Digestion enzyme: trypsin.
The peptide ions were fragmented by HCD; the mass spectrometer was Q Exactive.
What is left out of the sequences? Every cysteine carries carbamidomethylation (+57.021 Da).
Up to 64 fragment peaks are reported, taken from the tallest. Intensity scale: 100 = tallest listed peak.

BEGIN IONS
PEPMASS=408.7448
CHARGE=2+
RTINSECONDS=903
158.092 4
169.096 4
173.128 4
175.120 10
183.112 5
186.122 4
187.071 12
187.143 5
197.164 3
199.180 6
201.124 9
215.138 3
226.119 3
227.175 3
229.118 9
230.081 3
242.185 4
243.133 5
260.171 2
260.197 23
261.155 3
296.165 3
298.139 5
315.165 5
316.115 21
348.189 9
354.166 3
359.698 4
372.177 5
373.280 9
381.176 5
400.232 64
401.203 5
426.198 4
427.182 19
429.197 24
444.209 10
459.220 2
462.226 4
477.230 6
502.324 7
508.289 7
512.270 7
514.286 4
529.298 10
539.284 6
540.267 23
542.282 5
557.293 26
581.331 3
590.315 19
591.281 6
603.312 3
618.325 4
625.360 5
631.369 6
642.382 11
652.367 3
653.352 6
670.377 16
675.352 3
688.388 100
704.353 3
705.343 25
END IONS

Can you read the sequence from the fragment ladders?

The precursor, m/z 408.7448 with charge state 2+, has neutral mass 815.475 Da.

The y series is read from the C-terminus and starts from water plus a proton (19.018):
y2 260.197: +241.179 = a gap that may be K + L/I (this step gives no order)
y3 373.280: +113.083 = L/I
y4 502.324: +129.044 = E
y5 631.369: +129.045 = E
y6 688.388: +57.019 = G
From the final y ion to the whole peptide (MH+): 128.09 = K

The b ions, taken from the N-terminus, build up from a proton (1.007):
b2 186.122: +185.115 = a gap that may be G + K (this step gives no order)
b3 315.165: +129.043 = E
b4 444.209: +129.044 = E
b5 557.293: +113.084 = L/I
b6 670.377: +113.084 = L/I
From: last b ion; to: whole peptide (MH+ - H2O); difference: 128.09 = K

We match the spectrum to KGEELLK, calculated mass 815.475 Da. Caveat: nothing in these steps tells L from I.

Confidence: 99%
Matched peaks: y2 at 260.197; y3 at 373.280; y4 at 502.324; y5 at 631.369; y6 at 688.388; b2 at 186.122; b3 at 315.165; b4 at 444.209; b5 at 557.293; b6 at 670.377; y2-H2O at 242.185; b2-NH3 at 169.096; b3-NH3 at 298.139; b4-H2O at 426.198; b4-NH3 at 427.182; b5-H2O at 539.284; b5-NH3 at 540.267; b6-H2O at 652.367; b6-NH3 at 653.352; a5 at 529.298; a6 at 642.382; precursor-NH3(2+) at 400.232; GE internal at 187.071; LL-CO internal at 199.180; EL-CO internal at 215.138; LL internal at 227.175; EL internal at 243.133; GEE internal at 316.115; EEL-H2O internal at 354.166; EEL internal at 372.177; GEEL internal at 429.197